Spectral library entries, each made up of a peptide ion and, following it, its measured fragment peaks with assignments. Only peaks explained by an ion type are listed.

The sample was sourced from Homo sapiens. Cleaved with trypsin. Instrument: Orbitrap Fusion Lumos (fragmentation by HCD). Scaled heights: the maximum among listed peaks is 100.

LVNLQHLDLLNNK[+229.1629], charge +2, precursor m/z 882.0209
1306.734/12 y9-17,
1196.696/46 y8 13C,
1195.698/45 y8,
1179.670/9 y8-17 13C,
1178.674/8 y8-17,
1058.640/51 y7,
1041.614/10 y7-17,
945.555/85 y6,
933.517/18 b8,
928.534/14 y6-17,
830.531/45 y5,
818.487/9 b7,
717.446/51 y4,
705.410/20 b6,
677.411/11 a6,
653.868/10 y9-17^2,
604.361/68 y3,
598.350/12 y8^2,
568.347/10 b5,
493.253/9 int(NLQH),
490.318/31 y2,
479.259/8 int(HLDL),
440.288/17 b4,
412.292/16 a4,
379.208/11 int(LQH),
376.276/30 y1,
366.179/15 int(HLD),
356.194/16 int(NLQ),
327.203/100 b3,
251.150/18 int(HL),
230.170/73 cleaved tag,
228.134/18 int(NL),
223.155/13 int(HL-28),
214.120/11 int(VN),
213.160/33 b2,
200.139/33 int(NL-28),
185.164/37 a2,
110.071/28 imm H
Confidence in the match: 99%

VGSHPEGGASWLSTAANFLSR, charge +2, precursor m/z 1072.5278
1763.865/65 y17,
1666.831/13 y16,
1537.773/53 y15,
1480.749/21 y14,
1423.728/18 y13,
1352.691/50 y12,
1265.654/36 y11,
1178.561/6 b12,
1079.582/52 y10,
1065.482/7 b11,
1022.989/7 y20^2,
966.498/68 y9,
950.963/16 y18^2,
941.960/34 b19^2,
882.437/22 y17^2,
879.460/18 y8,
873.434/9 y17-18^2,
792.367/11 b9,
778.419/23 y7,
721.335/6 b8,
707.381/16 y6,
636.349/9 y5,
619.317/6 y5-17,
607.289/9 b6,
499.213/8 int(PEGGAS),
412.180/9 int(PEGGA),
381.188/70 b4,
375.238/7 y3,
363.178/40 b4-18,
353.193/100 a4,
284.124/9 int(PEG),
282.119/11 int(GSH),
262.151/8 y2,
235.118/15 int(HP),
227.103/12 int(PE),
225.099/15 int(SH),
207.087/5 int(SH-18),
199.107/11 int(PE-28),
197.103/25 int(SH-28),
175.119/15 y1,
110.071/73 imm H
Confidence in the match: 99%